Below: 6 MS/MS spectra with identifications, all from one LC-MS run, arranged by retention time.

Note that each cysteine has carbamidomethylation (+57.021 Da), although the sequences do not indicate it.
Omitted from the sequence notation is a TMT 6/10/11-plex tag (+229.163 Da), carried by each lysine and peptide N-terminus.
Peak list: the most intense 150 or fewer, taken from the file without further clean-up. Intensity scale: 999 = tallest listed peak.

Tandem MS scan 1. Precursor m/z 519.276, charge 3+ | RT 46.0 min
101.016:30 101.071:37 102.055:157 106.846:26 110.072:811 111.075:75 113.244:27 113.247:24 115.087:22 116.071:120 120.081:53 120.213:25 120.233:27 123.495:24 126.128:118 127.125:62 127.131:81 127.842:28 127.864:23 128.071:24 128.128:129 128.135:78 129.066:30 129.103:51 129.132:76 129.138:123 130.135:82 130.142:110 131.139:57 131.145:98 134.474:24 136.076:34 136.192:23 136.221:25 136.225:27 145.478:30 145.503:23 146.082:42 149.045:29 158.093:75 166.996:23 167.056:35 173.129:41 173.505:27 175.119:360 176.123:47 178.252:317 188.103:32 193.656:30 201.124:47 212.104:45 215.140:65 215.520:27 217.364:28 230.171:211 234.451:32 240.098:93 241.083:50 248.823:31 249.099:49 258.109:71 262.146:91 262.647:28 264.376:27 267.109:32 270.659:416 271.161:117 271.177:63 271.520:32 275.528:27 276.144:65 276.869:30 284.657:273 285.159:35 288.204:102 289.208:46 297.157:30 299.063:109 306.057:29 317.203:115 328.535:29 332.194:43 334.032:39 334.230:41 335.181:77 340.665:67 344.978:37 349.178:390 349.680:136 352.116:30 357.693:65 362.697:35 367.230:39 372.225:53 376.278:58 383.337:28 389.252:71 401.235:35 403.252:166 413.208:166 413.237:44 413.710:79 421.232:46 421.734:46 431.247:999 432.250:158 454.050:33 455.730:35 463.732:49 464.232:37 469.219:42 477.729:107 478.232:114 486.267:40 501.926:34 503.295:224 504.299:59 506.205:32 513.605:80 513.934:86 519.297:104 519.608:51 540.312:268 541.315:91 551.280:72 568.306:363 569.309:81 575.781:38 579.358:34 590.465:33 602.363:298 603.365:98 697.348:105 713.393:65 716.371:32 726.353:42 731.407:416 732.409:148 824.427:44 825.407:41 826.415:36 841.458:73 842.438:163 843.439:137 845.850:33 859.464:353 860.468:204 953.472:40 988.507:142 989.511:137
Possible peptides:
1) SNHEQEVNTLR | high, 99%
Explained intensity: 73%
Precursor neutral mass: 1554.806 Da
Peak labels: 101.071 is immonium Q, 102.055 is immonium E, 110.072 is immonium H, 111.075 is immonium H iso1, 126.128 is reporter ion, 127.125 is reporter ion, 127.131 is reporter ion, 128.128 is reporter ion, 128.135 is reporter ion, 129.132 is reporter ion, 129.138 is reporter ion, 130.135 is reporter ion, 130.142 is reporter ion, 131.139 is reporter ion, 131.145 is reporter ion, 158.093 is y1-NH3, 175.119 is y1, 176.123 is y1 iso1, 215.140 is int(TL), 230.171 is intact tag, 240.098 is int(EQ-H2O), 249.099 is int(HE-H2O), 258.109 is int(EQ), 267.109 is int(HE), 271.177 is y2-NH3, 276.144 is b3-NH3^2, 284.657 is b3^2, 285.159 is b3^2 iso1, 288.204 is y2, 289.208 is y2 iso1, 317.203 is b1, 340.665 is b4-NH3^2, 349.178 is b4^2, 349.680 is b4^2 iso1, 357.693 is y6-NH3^2, 372.225 is y3-NH3, 389.252 is y3, 403.252 is a2, 413.208 is b5^2, 413.237 is b2-H2O, 413.710 is b5^2 iso1, 421.232 is y7-H2O^2, 421.734 is y7-H2O^2 iso1, 431.247 is b2, 432.250 is b2 iso1, 469.219 is b6-NH3^2, 477.729 is b6^2, 478.232 is b6^2 iso1, 486.267 is y4-NH3, 503.295 is y4, 504.299 is y4 iso1, 540.312 is a3, 541.315 is a3 iso1, 551.280 is b3-NH3, 568.306 is b3, 569.309 is b3 iso1, 602.363 is y5, 603.365 is y5 iso1, 697.348 is b4, 713.393 is y6-H2O, 731.407 is y6, 732.409 is y6 iso1, 825.407 is b5, 826.415 is b5 iso1, 841.458 is y7-H2O, 842.438 is y7-NH3, 843.439 is y7-NH3 iso1, 859.464 is y7, 860.468 is y7 iso1, 988.507 is y8, 989.511 is y8 iso1

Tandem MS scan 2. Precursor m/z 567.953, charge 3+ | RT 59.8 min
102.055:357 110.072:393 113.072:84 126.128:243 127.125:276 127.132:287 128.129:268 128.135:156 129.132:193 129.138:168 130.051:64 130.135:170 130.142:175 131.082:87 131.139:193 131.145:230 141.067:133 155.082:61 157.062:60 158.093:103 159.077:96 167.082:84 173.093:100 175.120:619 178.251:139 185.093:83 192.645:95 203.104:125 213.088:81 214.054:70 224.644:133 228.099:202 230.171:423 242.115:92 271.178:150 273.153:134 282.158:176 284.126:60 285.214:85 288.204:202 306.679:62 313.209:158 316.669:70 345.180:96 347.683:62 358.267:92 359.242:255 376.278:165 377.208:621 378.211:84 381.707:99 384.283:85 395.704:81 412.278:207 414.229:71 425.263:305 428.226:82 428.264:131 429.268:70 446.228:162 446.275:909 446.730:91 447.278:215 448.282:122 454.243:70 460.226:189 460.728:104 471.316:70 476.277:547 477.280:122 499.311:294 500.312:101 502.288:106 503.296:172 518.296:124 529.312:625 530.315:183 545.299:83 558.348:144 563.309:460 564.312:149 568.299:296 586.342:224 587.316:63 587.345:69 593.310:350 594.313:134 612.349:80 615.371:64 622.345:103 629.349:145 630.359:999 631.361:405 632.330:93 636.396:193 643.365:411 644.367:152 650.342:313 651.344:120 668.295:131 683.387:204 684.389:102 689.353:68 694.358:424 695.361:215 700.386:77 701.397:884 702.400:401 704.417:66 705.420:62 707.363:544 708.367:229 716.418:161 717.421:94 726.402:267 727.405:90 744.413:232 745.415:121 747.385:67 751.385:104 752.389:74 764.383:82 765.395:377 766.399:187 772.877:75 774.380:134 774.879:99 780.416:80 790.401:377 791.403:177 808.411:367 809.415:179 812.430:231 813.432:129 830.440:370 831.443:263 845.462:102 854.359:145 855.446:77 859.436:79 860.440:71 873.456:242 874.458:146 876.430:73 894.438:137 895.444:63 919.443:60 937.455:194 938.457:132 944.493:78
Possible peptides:
1) M[Oxidation]VSSGTEATM[Oxidation]SALR | high, 99%
Explained intensity: 69%
Protein match: Glutamate-1-semialdehyde 2,1-aminomutase (hemL, B8G2L6)
Precursor neutral mass: 1700.837 Da
Peak labels: 102.055 is immonium E, 126.128 is reporter ion, 127.125 is reporter ion, 127.132 is reporter ion, 128.129 is reporter ion, 128.135 is reporter ion, 129.132 is reporter ion, 129.138 is reporter ion, 130.135 is reporter ion, 130.142 is reporter ion, 131.139 is reporter ion, 131.145 is reporter ion, 158.093 is y1-NH3, 175.120 is y1, 230.171 is intact tag, 271.178 is y2-NH3, 288.204 is y2, 347.683 is y6^2, 359.242 is y3, 377.208 is b1, 378.211 is b1 iso1, 412.278 is b2-CH4SO, 428.264 is y4-H2O, 429.268 is y4-H2O iso1, 446.275 is y4, 447.278 is y4 iso1, 448.282 is y4 iso2, 476.277 is b2, 477.280 is b2 iso1, 499.311 is b3-CH4SO, 500.312 is b3-CH4SO iso1, 529.312 is y5-CH4SO, 530.315 is y5-CH4SO iso1, 545.299 is b3-H2O, 563.309 is b3, 564.312 is b3 iso1, 586.342 is b4-CH4SO, 587.345 is b4-CH4SO iso1, 593.310 is y5, 594.313 is y5 iso1, 622.345 is a4, 630.359 is y6-CH4SO, 631.361 is y6-CH4SO iso1, 632.330 is b4-H2O, 643.365 is b5-CH4SO, 644.367 is b5-CH4SO iso1, 650.342 is b4, 651.344 is b4 iso1, 689.353 is b5-H2O, 694.358 is y6, 695.361 is y6 iso1, 701.397 is y7-CH4SO, 702.400 is y7-CH4SO iso1, 707.363 is b5, 708.367 is b5 iso1, 744.413 is b6-CH4SO, 745.415 is b6-CH4SO iso1, 747.385 is y7-H2O, 765.395 is y7, 766.399 is y7 iso1, 780.416 is a6, 790.401 is b6-H2O, 791.403 is b6-H2O iso1, 808.411 is b6, 809.415 is b6 iso1, 830.440 is y8-CH4SO, 831.443 is y8-CH4SO iso1, 873.456 is b7-CH4SO, 874.458 is b7-CH4SO iso1, 876.430 is y8-H2O, 894.438 is y8, 895.444 is y8 iso1, 919.443 is b7-H2O, 937.455 is b7, 938.457 is b7 iso1, 944.493 is b8-CH4SO

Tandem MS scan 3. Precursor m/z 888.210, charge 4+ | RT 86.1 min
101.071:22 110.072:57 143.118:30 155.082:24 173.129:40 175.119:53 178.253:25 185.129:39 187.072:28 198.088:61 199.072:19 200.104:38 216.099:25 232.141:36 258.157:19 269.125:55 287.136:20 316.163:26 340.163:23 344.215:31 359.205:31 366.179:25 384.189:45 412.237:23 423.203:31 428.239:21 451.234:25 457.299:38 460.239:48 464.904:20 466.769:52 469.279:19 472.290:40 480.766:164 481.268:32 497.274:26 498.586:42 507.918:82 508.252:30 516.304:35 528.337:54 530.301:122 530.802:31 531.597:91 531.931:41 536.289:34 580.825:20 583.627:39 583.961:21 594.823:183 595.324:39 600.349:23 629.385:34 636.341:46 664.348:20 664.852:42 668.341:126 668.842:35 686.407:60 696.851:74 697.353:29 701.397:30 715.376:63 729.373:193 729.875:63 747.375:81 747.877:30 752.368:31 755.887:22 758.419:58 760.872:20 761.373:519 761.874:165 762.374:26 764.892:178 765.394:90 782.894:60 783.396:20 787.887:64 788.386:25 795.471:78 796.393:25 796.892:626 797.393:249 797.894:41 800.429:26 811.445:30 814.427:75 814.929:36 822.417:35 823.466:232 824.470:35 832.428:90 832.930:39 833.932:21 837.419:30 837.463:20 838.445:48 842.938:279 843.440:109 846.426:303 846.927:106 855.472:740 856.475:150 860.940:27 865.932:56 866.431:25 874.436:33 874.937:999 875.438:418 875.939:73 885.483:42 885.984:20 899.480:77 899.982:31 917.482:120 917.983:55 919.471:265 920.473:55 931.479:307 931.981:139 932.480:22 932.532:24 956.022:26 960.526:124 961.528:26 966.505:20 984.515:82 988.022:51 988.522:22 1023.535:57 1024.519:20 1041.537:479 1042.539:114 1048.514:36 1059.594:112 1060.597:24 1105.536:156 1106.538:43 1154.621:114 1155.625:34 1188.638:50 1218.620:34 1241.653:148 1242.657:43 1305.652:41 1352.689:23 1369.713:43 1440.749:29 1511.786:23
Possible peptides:
1) NLATGHHVEM[Oxidation]GEAVGIIAAQSIGEPGTQLTM[Oxidation]R | high, 99%
Explained intensity: 80%
Protein match: DNA-directed RNA polymerase subunit beta' (rpoC, Q250N9)
Precursor neutral mass: 3548.811 Da
Peak labels: 101.071 is immonium Q, 110.072 is immonium H, 155.082 is int(PG), 175.119 is y1, 185.129 is int(LA), 187.072 is int(GE), 198.088 is int(QS-H2O), 200.104 is int(AQ), 216.099 is int(QS), 258.157 is y2-CH4SO, 269.125 is int(AQS-H2O), 287.136 is int(AQS), 344.215 is b1, 359.205 is y3-CH4SO, 366.179 is int(HVE), 384.189 is int(PGTQ), 412.237 is b6^2, 423.203 is y3, 428.239 is y8-CH4SO^2, 451.234 is y8-H2O^2, 457.299 is b2, 460.239 is y8^2, 464.904 is b11^3, 472.290 is y4-CH4SO, 480.766 is b7^2, 481.268 is b7^2 iso1, 497.274 is int(PGTQL), 507.918 is b12^3, 508.252 is b12^3 iso1, 528.337 is b3, 530.301 is b8^2, 530.802 is b8^2 iso1, 531.597 is b13^3, 531.931 is b13^3 iso1, 536.289 is y4, 583.627 is b15^3, 583.961 is b15^3 iso1, 594.823 is b9^2, 595.324 is b9^2 iso1, 600.349 is y5-CH4SO, 629.385 is b4, 664.348 is y5, 668.341 is b10^2, 668.842 is b10^2 iso1, 686.407 is b5, 696.851 is b11^2, 697.353 is b11^2 iso1, 701.397 is y6-CH4SO, 752.368 is b12-H2O^2, 758.419 is y7-CH4SO, 761.373 is b12^2, 761.874 is b12^2 iso1, 762.374 is b12^2 iso2, 787.887 is b13-H2O^2, 788.386 is b13-H2O^2 iso1, 795.471 is a6, 796.892 is b13^2, 797.393 is b13^2 iso1, 797.894 is b13^2 iso2, 822.417 is y7, 823.466 is b6, 824.470 is b6 iso1, 837.419 is b14-H2O^2, 846.426 is b14^2, 846.927 is b14^2 iso1, 855.472 is y8-CH4SO, 856.475 is y8-CH4SO iso1, 865.932 is b15-H2O^2, 866.431 is b15-H2O^2 iso1, 874.937 is b15^2, 875.438 is b15^2 iso1, 875.939 is b15^2 iso2, 919.471 is y8, 920.473 is y8 iso1, 931.479 is b16^2, 931.981 is b16^2 iso1, 932.480 is b16^2 iso2, 932.532 is a7, 960.526 is b7, 961.528 is b7 iso1, 984.515 is y9-CH4SO, 988.022 is b17^2, 988.522 is b17^2 iso1, 1023.535 is b18^2, 1041.537 is y10-CH4SO, 1042.539 is y10-CH4SO iso1, 1048.514 is y9, 1059.594 is b8, 1060.597 is b8 iso1, 1105.536 is y10, 1106.538 is y10 iso1, 1154.621 is y11-CH4SO, 1155.625 is y11-CH4SO iso1, 1188.638 is b9, 1218.620 is y11, 1241.653 is y12-CH4SO, 1242.657 is y12-CH4SO iso1, 1305.652 is y12, 1369.713 is y13-CH4SO, 1440.749 is y14-CH4SO, 1511.786 is y15-CH4SO

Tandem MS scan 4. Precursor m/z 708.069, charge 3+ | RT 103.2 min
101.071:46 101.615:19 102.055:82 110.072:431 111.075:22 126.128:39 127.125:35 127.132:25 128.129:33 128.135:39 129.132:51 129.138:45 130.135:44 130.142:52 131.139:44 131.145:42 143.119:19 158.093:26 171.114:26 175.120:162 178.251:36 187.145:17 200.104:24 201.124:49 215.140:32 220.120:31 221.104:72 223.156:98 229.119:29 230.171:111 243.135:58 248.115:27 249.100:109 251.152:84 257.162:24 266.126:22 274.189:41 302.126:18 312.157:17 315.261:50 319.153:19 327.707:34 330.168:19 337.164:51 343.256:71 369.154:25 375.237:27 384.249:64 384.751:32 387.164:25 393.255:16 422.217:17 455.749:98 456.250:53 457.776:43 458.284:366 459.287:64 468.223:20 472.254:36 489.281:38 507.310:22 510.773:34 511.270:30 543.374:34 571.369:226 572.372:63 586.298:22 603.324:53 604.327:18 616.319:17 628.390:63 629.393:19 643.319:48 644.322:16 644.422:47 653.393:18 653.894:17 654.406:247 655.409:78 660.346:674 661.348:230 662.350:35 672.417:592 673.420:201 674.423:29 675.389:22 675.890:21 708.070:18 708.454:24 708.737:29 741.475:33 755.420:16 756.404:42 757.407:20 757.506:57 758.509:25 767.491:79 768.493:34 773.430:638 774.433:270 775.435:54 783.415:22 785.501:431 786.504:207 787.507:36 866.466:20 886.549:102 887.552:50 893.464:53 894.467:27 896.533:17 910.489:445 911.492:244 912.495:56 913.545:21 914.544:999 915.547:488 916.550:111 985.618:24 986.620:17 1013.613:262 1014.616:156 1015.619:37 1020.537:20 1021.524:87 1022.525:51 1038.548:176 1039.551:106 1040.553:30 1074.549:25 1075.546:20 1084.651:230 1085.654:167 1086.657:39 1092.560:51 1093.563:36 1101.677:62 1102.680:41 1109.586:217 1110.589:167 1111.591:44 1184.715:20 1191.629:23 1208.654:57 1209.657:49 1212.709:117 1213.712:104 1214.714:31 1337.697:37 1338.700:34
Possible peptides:
1) IDLTLEVAQHLGNNTVR | high, 99%
Explained intensity: 92%
Protein match: ATP synthase subunit beta (atpD, B8FZ34)
Precursor neutral mass: 2121.185 Da
Peak labels: 101.071 is immonium Q, 102.055 is immonium E, 110.072 is immonium H, 111.075 is immonium H iso1, 126.128 is reporter ion, 127.125 is reporter ion, 127.132 is reporter ion, 128.129 is reporter ion, 128.135 is reporter ion, 129.132 is reporter ion, 129.138 is reporter ion, 130.135 is reporter ion, 130.142 is reporter ion, 131.139 is reporter ion, 131.145 is reporter ion, 143.119 is int(VA-CO), 158.093 is y1-NH3, 171.114 is int(VA), 175.120 is y1, 187.145 is int(LT-CO), 200.104 is int(AQ), 201.124 is int(TV), 215.140 is int(LT), 223.156 is int(HL-CO), 229.119 is int(DL), 230.171 is intact tag, 243.135 is int(LE), 251.152 is int(HL), 257.162 is y2-NH3, 266.126 is int(QH), 274.189 is y2, 312.157 is int(DLT-H2O), 315.261 is a1, 330.168 is int(DLT), 337.164 is int(AQH), 343.256 is b1, 375.237 is y3, 387.164 is int(GNNT), 422.217 is int(HLGN), 455.749 is y8^2, 456.250 is y8^2 iso1, 458.284 is b2, 459.287 is b2 iso1, 472.254 is y4-NH3, 489.281 is y4, 510.773 is y9-H2O^2, 543.374 is a3, 571.369 is b3, 572.372 is b3 iso1, 586.298 is y5-NH3, 603.324 is y5, 604.327 is y5 iso1, 643.319 is y6-NH3, 644.322 is y6-NH3 iso1, 644.422 is a4, 654.406 is b4-H2O, 655.409 is b4-H2O iso1, 660.346 is y6, 661.348 is y6 iso1, 662.350 is y6 iso2, 672.417 is b4, 673.420 is b4 iso1, 674.423 is b4 iso2, 675.389 is b10^2, 675.890 is b10^2 iso1, 708.070 is parent^3, 755.420 is y7-H2O, 756.404 is y7-NH3, 757.407 is y7-NH3 iso1, 757.506 is a5, 758.509 is a5 iso1, 767.491 is b5-H2O, 768.493 is b5-H2O iso1, 773.430 is y7, 774.433 is y7 iso1, 775.435 is y7 iso2, 785.501 is b5, 786.504 is b5 iso1, 787.507 is b5 iso2, 886.549 is a6, 887.552 is a6 iso1, 893.464 is y8-NH3, 894.467 is y8-NH3 iso1, 896.533 is b6-H2O, 910.489 is y8, 911.492 is y8 iso1, 912.495 is y8 iso2, 914.544 is b6, 915.547 is b6 iso1, 916.550 is b6 iso2, 985.618 is a7, 986.620 is a7 iso1, 1013.613 is b7, 1014.616 is b7 iso1, 1015.619 is b7 iso2, 1020.537 is y9-H2O, 1021.524 is y9-NH3, 1022.525 is y9-NH3 iso1, 1038.548 is y9, 1039.551 is y9 iso1, 1040.553 is y9 iso2, 1084.651 is b8, 1085.654 is b8 iso1, 1086.657 is b8 iso2, 1092.560 is y10-NH3, 1093.563 is y10-NH3 iso1, 1109.586 is y10, 1110.589 is y10 iso1, 1111.591 is y10 iso2, 1184.715 is a9, 1191.629 is y11-NH3, 1208.654 is y11, 1209.657 is y11 iso1, 1212.709 is b9, 1213.712 is b9 iso1, 1214.714 is b9 iso2, 1337.697 is y12, 1338.700 is y12 iso1

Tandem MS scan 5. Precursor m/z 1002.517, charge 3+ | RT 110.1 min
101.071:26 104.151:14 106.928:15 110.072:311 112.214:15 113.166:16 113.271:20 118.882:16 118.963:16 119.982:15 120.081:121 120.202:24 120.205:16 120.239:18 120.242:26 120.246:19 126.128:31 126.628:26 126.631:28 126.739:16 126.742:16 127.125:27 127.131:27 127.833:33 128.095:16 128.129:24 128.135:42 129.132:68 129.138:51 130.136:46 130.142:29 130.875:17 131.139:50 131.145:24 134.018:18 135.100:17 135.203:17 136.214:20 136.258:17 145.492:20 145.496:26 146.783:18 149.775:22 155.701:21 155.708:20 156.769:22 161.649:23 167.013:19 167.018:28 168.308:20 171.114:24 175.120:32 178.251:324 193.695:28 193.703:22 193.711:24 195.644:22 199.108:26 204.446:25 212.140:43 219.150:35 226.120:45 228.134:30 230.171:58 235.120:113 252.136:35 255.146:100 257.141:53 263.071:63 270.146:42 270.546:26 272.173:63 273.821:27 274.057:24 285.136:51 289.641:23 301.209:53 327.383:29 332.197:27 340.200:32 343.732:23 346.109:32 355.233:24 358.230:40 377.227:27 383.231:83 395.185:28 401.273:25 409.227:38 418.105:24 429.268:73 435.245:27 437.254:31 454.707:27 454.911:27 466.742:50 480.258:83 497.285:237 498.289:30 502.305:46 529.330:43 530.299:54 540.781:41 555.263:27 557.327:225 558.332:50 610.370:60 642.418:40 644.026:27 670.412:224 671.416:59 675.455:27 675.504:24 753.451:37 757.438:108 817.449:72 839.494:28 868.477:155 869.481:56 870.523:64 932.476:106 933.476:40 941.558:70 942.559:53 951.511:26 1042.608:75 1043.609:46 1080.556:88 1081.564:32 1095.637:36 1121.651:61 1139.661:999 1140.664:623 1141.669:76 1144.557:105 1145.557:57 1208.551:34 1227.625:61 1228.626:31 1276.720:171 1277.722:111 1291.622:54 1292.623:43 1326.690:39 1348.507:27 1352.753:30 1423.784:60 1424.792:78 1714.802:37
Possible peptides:
1) AGAQLM[Oxidation]DM[Oxidation]EFVQFHPTALFIPGAPR | high, 99%
Explained intensity: 73%
Protein match: L-aspartate oxidase (Dhaf_0157, B8FZE2)
Precursor neutral mass: 3004.529 Da
Peak labels: 101.071 is immonium Q, 110.072 is immonium H, 120.081 is immonium F, 126.128 is reporter ion, 127.125 is reporter ion, 127.131 is reporter ion, 128.129 is reporter ion, 128.135 is reporter ion, 129.132 is reporter ion, 129.138 is reporter ion, 130.136 is reporter ion, 130.142 is reporter ion, 131.139 is reporter ion, 131.145 is reporter ion, 171.114 is int(PT-CO), 175.120 is y1, 199.108 is int(PT), 226.120 is int(PGA), 228.134 is int(VQ), 230.171 is intact tag, 235.120 is int(HP), 252.136 is int(PTA-H2O), 255.146 is y2-NH3, 257.141 is int(FH-CO), 263.071 is int(M[Oxidation]D), 270.146 is int(PTA), 272.173 is y2, 285.136 is int(FH), 301.209 is b1, 332.197 is int(ALF), 358.230 is b2, 383.231 is int(PTAL), 401.273 is a3, 429.268 is b3, 480.258 is y5-NH3, 497.285 is y5, 498.289 is y5 iso1, 529.330 is a4, 530.299 is int(PTALF), 557.327 is b4, 558.332 is b4 iso1, 610.370 is y6, 642.418 is a5, 670.412 is b5, 671.416 is b5 iso1, 753.451 is b6-CH4SO, 757.438 is y7, 817.449 is b6, 868.477 is b7-CH4SO, 869.481 is b7-CH4SO iso1, 870.523 is y8, 932.476 is b7, 933.476 is b7 iso1, 941.558 is y9, 942.559 is y9 iso1, 1042.608 is y10, 1043.609 is y10 iso1, 1121.651 is y11-H2O, 1139.661 is y11, 1140.664 is y11 iso1, 1141.669 is y11 iso2, 1144.557 is b9-CH4SO, 1145.557 is b9-CH4SO iso1, 1208.551 is b9, 1276.720 is y12, 1277.722 is y12 iso1, 1291.622 is b10-CH4SO, 1292.623 is b10-CH4SO iso1, 1423.784 is y13, 1424.792 is y13 iso1

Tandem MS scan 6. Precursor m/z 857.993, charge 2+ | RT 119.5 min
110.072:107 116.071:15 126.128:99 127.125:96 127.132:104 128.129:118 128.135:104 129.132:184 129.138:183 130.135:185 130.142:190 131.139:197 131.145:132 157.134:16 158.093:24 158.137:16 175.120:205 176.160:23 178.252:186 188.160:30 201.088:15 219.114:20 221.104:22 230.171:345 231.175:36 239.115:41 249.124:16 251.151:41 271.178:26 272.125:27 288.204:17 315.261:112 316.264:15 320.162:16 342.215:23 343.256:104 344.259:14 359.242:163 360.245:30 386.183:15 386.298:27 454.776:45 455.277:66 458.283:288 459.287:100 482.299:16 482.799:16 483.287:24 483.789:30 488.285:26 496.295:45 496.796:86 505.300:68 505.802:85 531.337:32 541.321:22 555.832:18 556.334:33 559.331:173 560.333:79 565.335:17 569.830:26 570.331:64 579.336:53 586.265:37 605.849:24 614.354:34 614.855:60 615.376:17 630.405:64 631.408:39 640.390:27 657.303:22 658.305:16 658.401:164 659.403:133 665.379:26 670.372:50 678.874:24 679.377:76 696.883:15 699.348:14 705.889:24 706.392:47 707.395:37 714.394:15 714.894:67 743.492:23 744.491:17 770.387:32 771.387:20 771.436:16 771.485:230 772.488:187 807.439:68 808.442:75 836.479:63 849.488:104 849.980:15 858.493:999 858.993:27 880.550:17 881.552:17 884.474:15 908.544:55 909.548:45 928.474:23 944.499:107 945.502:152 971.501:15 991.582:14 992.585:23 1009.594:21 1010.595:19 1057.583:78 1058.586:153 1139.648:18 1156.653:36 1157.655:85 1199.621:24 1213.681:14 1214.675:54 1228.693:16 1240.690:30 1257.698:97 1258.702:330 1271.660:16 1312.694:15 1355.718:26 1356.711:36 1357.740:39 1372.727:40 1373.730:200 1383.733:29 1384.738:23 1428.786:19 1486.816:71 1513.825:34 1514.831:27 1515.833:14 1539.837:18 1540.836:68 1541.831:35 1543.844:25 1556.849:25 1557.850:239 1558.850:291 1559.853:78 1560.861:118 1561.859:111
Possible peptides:
1) LDTVLHTFAEAIR | high, 99%
Explained intensity: 53%
Protein match: Methionine--tRNA ligase (metG, B8FY31)
Precursor neutral mass: 1713.971 Da
Peak labels: 110.072 is immonium H, 126.128 is reporter ion, 127.125 is reporter ion, 127.132 is reporter ion, 128.129 is reporter ion, 128.135 is reporter ion, 129.132 is reporter ion, 129.138 is reporter ion, 130.135 is reporter ion, 130.142 is reporter ion, 131.139 is reporter ion, 131.145 is reporter ion, 158.093 is y1-NH3, 175.120 is y1, 201.088 is int(AE), 219.114 is int(FA), 221.104 is int(HT-H2O), 230.171 is intact tag, 231.175 is intact tag iso1, 239.115 is int(HT), 249.124 is int(TF), 251.151 is int(LH), 271.178 is y2-NH3, 272.125 is int(AEA), 288.204 is y2, 315.261 is a1, 316.264 is a1 iso1, 320.162 is int(TFA), 342.215 is y3-NH3, 343.256 is b1, 344.259 is b1 iso1, 359.242 is y3, 360.245 is y3 iso1, 386.183 is int(HTF), 454.776 is b6^2, 458.283 is b2, 459.287 is b2 iso1, 488.285 is y4, 496.295 is b7-H2O^2, 505.300 is b7^2, 505.802 is b7^2 iso1, 531.337 is a3, 541.321 is b3-H2O, 559.331 is b3, 560.333 is b3 iso1, 569.830 is b8-H2O^2, 614.354 is b9^2, 630.405 is a4, 631.408 is a4 iso1, 640.390 is b4-H2O, 658.401 is b4, 659.403 is b4 iso1, 678.874 is b10^2, 706.392 is y6, 707.395 is y6 iso1, 714.394 is b11^2, 743.492 is a5, 744.491 is a5 iso1, 771.485 is b5, 772.488 is b5 iso1, 807.439 is y7, 880.550 is a6, 881.552 is a6 iso1, 908.544 is b6, 909.548 is b6 iso1, 944.499 is y8, 991.582 is b7-H2O, 1009.594 is b7, 1010.595 is b7 iso1, 1057.583 is y9, 1156.653 is b8, 1257.698 is y11, 1372.727 is y12

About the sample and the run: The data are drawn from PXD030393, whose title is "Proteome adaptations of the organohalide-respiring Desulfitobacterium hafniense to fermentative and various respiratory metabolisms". Species: Desulfitobacterium hafniense DCB-2. The protease used was trypsin. MS2 spectra: HCD, acquired on Orbitrap Fusion Lumos.